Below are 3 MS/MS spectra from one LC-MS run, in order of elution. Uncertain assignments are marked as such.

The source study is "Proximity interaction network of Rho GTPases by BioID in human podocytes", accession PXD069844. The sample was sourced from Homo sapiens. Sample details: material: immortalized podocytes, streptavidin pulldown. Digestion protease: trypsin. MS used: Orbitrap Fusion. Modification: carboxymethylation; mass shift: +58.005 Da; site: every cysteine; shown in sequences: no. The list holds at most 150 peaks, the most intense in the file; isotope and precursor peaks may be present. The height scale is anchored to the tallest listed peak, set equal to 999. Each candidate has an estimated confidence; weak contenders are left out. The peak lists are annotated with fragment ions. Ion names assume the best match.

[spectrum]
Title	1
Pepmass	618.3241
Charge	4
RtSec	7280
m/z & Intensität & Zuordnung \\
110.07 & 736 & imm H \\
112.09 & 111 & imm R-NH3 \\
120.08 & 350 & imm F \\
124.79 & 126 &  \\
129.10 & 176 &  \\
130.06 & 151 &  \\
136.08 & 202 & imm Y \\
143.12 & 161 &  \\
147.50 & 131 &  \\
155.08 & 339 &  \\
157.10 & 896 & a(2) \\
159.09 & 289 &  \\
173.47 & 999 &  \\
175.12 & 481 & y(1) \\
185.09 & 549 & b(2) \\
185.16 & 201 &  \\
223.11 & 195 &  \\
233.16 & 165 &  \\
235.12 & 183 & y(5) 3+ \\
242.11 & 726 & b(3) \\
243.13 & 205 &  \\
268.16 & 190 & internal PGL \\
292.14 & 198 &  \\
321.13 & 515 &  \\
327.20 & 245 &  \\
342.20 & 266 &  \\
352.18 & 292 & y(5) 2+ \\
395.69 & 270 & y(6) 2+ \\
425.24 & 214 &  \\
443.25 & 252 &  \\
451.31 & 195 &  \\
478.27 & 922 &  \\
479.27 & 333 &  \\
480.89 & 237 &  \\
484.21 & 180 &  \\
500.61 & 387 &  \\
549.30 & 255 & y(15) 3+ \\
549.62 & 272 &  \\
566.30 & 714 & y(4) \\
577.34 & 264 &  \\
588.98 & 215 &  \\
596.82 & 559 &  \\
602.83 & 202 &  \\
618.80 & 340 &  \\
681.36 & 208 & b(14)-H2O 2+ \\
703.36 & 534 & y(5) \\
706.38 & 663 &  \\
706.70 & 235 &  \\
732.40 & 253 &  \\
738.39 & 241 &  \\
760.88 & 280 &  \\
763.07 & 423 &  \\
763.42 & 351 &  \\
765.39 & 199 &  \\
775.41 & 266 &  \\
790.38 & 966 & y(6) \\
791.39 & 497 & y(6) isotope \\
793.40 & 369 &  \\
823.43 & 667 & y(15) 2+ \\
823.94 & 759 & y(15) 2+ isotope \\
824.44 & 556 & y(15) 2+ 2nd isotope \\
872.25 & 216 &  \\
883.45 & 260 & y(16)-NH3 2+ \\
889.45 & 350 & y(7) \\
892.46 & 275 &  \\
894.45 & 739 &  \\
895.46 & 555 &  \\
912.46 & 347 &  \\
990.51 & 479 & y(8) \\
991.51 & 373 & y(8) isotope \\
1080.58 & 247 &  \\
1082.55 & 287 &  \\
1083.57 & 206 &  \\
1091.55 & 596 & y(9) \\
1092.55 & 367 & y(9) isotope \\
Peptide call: SPGLFSVHPSTGVITTVSHYLDR
Conf.: 0.90
Other possibilities: none close
Modified residues: none
Elemental formula: C111H172N30O34
Calculated mass: 2469.2652 Da
Precursor mass error: +0.8 ppm

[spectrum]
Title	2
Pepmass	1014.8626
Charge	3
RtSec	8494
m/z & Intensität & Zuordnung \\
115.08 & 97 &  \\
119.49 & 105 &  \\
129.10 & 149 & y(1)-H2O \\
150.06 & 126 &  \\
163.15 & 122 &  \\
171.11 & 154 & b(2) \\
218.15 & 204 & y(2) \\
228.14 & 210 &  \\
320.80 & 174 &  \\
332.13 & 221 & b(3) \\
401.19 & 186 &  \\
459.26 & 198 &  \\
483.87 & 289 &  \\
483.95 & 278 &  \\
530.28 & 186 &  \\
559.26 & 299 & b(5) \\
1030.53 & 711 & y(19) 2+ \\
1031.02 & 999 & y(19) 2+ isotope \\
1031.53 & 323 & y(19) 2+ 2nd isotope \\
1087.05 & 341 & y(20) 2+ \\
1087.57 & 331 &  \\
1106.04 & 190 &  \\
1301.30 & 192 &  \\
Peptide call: VACVQVVIIPCGITNALSEEDKEALIAK
Conf.: 0.60
Other possibilities: none close

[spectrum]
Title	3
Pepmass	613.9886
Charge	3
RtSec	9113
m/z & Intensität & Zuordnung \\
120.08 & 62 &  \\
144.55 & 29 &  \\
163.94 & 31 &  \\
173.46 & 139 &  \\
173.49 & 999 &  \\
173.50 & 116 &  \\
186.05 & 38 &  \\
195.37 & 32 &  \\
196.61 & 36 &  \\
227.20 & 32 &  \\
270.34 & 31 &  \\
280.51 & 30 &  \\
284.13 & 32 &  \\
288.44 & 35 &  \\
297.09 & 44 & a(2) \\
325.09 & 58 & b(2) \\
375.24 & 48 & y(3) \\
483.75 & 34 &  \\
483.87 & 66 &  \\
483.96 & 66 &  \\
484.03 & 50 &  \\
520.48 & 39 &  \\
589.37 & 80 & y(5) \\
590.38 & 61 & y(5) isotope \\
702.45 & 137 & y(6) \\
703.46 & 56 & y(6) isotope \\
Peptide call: CYILSTADNVLTLSLR
Conf.: 0.90
Other possibilities: none close
Modified residues: only the fixed ones
Elemental formula: C80H134N20O27S
Calculated mass: 1838.9448 Da
Precursor mass error: -0.5 ppm